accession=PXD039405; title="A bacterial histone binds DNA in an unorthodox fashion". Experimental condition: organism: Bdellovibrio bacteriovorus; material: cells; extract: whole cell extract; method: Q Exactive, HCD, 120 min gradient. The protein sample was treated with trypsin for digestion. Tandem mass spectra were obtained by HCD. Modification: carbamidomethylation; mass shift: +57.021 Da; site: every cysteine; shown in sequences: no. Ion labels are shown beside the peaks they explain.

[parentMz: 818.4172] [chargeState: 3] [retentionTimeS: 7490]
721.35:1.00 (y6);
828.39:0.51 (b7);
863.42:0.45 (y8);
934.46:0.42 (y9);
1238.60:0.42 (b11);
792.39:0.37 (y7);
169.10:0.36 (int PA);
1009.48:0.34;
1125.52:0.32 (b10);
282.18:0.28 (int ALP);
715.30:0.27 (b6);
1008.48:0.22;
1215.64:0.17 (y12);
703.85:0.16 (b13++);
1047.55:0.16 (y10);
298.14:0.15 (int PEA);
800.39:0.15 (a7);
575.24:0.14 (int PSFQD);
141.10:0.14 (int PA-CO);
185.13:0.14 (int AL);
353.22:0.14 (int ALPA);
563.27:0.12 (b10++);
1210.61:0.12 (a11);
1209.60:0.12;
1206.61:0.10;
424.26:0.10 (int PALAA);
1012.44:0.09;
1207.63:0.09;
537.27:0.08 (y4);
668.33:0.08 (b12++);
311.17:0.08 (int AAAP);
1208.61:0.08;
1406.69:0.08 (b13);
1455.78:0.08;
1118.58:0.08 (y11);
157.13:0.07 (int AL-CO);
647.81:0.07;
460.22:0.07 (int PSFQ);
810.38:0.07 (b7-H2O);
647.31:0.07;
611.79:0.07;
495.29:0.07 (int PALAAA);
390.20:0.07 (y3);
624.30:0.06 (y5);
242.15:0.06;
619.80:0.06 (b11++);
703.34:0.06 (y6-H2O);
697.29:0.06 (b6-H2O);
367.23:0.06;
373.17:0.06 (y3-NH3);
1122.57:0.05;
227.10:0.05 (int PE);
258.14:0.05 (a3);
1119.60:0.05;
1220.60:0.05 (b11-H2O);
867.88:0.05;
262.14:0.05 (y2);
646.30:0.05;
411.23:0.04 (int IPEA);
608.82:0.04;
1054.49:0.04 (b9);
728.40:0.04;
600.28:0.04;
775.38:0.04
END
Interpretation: LN[+0.9840]GYEHIPEALPALAAAPSFQDK - 95%
Modifications: deamidation on N2 | Chemical formula: C112H169N27O35 | Precursor mass error: +0.9 ppm | Intensity explained: 80% | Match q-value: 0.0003 | Protein: Phenylalanine--tRNA ligase beta subunit (pheT, Q6MMJ1) | Position in protein: 472-494 | Residues the ladder does not order: L1-H6, P8-E9, D22-K23